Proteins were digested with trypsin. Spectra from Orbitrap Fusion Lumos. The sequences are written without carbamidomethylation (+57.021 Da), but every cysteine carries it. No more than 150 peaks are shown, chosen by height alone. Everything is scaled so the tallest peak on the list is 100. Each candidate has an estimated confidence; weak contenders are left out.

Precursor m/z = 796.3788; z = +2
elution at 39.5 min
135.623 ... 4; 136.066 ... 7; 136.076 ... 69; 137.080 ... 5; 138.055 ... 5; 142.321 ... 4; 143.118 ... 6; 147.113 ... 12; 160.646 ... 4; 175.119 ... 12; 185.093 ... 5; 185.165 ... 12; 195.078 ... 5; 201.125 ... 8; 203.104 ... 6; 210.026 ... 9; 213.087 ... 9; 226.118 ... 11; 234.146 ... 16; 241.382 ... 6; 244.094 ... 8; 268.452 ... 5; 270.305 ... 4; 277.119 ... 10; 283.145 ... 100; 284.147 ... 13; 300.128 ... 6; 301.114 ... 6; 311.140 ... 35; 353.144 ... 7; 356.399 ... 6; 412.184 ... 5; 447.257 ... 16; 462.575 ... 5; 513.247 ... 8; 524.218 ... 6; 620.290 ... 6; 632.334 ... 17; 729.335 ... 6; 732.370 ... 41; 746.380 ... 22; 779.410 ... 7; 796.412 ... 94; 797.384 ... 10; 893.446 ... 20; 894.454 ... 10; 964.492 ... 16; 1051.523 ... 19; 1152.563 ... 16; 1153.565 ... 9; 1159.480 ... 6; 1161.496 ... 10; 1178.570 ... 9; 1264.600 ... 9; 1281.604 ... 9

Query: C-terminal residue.
That is lysine (K).

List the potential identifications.
YFETSAFNGQNVSK (0.99)

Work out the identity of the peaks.
y1 147.113
y2 234.146
y4 447.257
y6 632.334
y7 746.380
y8 893.446
y9 964.492
y10 1051.523
y11 1152.563
y12 1281.604
b2 311.140
y12-NH3 1264.600
a2 283.145
a3 412.184
int FE 277.119
int NGQ 300.128
imm Y 136.076
imm Y+i 137.080
a2+i 284.147
y8+i 894.454
y11+i 1153.565

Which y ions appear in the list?
y1, y2, y4, y6, y7, y8, y9, y10, y11 and y12.

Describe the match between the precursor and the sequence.
That is an error of +7.3 ppm, since the calculated m/z is 796.3730.

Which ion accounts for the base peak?
The peak at m/z 283.145 is a2: the first 2 residues (YF), charge 1+, minus CO.